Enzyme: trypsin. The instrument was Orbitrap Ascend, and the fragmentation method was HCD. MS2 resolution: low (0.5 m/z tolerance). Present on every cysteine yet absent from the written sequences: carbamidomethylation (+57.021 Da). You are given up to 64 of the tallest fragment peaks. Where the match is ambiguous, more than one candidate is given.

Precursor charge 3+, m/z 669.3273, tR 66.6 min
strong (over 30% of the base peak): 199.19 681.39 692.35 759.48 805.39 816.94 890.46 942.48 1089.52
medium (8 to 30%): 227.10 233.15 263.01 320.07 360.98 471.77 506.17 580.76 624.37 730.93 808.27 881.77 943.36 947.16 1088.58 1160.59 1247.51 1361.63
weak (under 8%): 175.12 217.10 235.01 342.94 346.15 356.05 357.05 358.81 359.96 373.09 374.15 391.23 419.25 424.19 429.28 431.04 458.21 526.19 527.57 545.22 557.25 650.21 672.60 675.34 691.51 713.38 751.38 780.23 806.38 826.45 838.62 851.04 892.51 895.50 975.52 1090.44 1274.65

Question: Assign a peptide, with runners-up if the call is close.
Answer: IIFDGVNSAFHLWCNGR (prob. 0.99)

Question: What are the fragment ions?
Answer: 175.12 y1, 199.19 a2, 227.10 b2, 346.15 y3, 471.77 y7++, 506.17 y4, 580.76 y9++, 624.37 y10++, 675.34 y5-NH3, 681.39 y11++, 692.35 y5, 730.93 y12++, 759.48 y13++ or b7, 805.39 y6, 806.38 y6 13C, 816.94 y14++, 890.46 y15++, 942.48 y7, 943.36 y7 13C, 947.16 y16++, 1089.52 y8, 1090.44 y8 13C, 1160.59 y9, 1247.51 y10, 1361.63 y11